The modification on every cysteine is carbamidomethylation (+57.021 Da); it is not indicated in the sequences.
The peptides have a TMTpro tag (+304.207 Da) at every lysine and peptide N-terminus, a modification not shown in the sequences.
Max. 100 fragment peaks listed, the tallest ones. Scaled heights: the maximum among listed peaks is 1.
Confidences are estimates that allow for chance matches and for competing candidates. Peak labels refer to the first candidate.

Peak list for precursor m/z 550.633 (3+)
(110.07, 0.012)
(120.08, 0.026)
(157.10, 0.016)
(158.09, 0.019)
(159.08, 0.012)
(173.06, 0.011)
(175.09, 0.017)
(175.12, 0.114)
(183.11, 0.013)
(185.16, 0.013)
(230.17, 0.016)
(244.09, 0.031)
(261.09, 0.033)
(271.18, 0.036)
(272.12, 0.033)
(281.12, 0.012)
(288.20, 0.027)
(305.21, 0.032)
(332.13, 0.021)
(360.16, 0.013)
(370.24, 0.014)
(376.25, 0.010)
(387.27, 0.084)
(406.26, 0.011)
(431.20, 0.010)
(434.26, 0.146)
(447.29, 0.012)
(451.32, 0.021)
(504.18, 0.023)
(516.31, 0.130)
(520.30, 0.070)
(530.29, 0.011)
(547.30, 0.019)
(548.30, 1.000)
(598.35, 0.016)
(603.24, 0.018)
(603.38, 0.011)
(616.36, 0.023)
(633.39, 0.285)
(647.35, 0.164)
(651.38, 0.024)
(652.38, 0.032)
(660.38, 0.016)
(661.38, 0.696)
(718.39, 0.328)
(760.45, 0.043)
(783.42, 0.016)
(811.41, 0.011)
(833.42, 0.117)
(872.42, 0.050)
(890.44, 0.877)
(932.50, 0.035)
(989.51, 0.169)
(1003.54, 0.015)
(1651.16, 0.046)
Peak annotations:
157.10: int VG
158.09: y1-NH3
173.06: int GD
175.12: y1
244.09: int GDA
261.09: int ME
271.18: y2-NH3
272.12: int VGD
288.20: y2
305.21: cleaved tag
332.13: int AME
360.16: int MEV
370.24: y3-NH3
387.27: y3
406.26: a1
431.20: int AMEV
434.26: b1
516.31: y4
520.30: a2
530.29: b2-H2O
548.30: b2
633.39: a3
647.35: y5
661.38: b3
718.39: y6
760.45: b4
833.42: y7
872.42: y8-H2O
890.44: y8
932.50: b6
989.51: y9
1003.54: b7
Best candidate: ENIVGDAMEVLR
Estimated confidence: firm
Modifications: only the fixed ones
Elemental formula: C64[13C]7H121N17[15N]2O23S
Calculated mass: 1648.8779 Da
Cleavages seen: 11 of 11
Protein's organism: Rattus norvegicus
Order not shown by the fragments: none

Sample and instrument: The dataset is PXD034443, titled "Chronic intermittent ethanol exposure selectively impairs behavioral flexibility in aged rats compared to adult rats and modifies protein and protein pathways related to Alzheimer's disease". The biological source of the sample is Rattus norvegicus. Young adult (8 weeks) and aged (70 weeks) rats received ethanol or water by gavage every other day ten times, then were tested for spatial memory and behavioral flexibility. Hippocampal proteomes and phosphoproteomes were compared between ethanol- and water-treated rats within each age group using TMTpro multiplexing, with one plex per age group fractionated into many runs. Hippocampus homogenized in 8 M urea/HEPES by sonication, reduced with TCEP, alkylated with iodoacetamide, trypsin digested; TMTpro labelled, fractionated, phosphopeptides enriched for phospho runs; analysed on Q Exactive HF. Recorded for this sample: material: hippocampus; time: young adult (8 weeks old at start); tmt mix: ethanol gavage and water gavage rats; fraction: 20. The proteins underwent trypsin digestion. The instrument was Q Exactive HF.